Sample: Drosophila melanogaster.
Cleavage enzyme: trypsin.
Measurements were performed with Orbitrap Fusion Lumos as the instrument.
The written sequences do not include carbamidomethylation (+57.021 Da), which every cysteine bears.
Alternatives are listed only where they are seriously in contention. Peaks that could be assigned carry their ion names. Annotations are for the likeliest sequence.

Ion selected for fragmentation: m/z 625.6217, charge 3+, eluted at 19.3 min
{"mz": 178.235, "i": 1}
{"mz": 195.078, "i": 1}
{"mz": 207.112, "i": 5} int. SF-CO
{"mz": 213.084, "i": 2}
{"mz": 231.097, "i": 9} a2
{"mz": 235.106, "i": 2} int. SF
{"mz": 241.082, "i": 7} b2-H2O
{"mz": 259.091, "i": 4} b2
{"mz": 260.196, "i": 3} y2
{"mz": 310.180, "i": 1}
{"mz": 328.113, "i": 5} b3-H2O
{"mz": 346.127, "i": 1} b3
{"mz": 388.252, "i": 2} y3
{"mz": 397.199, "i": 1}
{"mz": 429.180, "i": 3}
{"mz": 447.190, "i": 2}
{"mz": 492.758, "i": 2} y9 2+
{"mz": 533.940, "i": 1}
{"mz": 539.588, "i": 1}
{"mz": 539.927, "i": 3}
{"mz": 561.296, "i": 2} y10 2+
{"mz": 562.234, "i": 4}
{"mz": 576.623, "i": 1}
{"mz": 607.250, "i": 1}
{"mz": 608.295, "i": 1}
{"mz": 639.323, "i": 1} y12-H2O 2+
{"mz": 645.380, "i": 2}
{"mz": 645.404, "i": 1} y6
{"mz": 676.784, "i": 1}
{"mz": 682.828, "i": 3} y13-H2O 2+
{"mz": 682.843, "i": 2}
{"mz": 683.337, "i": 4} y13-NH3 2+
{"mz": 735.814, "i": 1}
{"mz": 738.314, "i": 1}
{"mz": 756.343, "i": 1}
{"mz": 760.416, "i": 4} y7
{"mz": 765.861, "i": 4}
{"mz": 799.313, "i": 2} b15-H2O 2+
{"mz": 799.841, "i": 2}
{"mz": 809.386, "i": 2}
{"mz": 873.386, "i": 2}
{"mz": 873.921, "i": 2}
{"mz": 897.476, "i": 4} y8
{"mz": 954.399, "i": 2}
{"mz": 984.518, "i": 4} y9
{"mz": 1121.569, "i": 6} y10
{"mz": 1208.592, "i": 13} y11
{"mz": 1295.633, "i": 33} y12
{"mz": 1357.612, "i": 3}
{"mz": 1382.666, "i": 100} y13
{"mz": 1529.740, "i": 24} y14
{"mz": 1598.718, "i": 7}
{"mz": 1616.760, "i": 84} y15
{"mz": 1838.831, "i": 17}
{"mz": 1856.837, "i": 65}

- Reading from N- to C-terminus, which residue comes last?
  It is lysine (K).

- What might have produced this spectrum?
  1. EESFSSSHSHDSAVQIK: confident

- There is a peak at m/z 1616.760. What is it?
  Peak m/z 1616.760 -> y15: the last 15 residues (SFSSSHSHDSAVQIK), charge 1+.